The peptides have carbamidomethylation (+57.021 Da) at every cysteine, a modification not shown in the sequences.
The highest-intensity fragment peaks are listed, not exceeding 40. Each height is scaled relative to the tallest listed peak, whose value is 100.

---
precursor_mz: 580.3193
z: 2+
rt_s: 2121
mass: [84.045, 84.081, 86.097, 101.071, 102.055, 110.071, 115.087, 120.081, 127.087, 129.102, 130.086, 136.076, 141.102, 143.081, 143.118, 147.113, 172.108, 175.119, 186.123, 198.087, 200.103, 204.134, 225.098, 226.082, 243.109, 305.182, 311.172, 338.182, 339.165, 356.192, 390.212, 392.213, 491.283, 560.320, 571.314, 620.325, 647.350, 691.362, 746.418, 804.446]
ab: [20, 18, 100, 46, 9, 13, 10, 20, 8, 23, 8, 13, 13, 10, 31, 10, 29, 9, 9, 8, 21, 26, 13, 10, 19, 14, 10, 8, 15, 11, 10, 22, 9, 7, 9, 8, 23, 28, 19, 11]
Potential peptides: no confident match
Precursor neutral mass: 1158.624 Da

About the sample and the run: The sample: material: liver. Enzyme: trypsin. Fragmentation was done with HCD.